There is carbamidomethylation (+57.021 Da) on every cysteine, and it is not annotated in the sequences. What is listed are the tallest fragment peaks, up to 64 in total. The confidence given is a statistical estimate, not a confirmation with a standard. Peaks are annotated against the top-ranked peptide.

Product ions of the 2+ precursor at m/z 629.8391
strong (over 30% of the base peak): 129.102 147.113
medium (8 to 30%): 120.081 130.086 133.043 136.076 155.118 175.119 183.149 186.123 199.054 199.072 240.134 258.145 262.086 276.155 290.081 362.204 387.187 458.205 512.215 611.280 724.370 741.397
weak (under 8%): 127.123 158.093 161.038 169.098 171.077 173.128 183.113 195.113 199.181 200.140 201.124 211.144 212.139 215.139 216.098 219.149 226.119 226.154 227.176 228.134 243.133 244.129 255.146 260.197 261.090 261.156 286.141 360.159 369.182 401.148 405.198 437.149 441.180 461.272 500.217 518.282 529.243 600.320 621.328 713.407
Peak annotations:
* 147.113 = y1+ +K
* 276.155 = y2+ +E
* 405.198 = y3+ +E
* 518.282 = y4+ +I
* 155.118 = b1+ +[+26.0157]-K
* 212.139 = b2+ +G
* 458.205 = b4+ +MD
* 529.243 = b5+ +A
* 741.397 = b7+ +VL
* 129.102 = y1-H2O+
* 130.086 = y1-NH3+
* 258.145 = y2-H2O+
* 387.187 = y3-H2O+
* 713.407 = y6-NH3+
* 195.113 = b2-NH3+
* 441.180 = b4-NH3+
* 512.215 = b5-NH3+
* 611.280 = b6-NH3+
* 724.370 = b7-NH3+
* 127.123 = a1+
* 621.328 = prec-NH3++
* 286.141 = int DAV
Call: [+26.0157]-KGMDAVLIEEK [0.90]
Modifications: an acetaldehyde adduct on the N-terminus
Share of listed intensity explained: 50%
Backbone bonds with an ion: 8 of 10
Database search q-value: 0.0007
Protein: Acetate kinase (ackA, Q73P66)
Position in protein: 46-56
Organism: Treponema denticola

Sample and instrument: The sample analysed here came from Treponema denticola ATCC 35405. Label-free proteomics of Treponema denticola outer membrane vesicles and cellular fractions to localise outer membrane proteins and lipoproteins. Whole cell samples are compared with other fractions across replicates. Sample conditions: strain: ATCC 35405. The proteins had been digested by trypsin. Spectra from Q Exactive.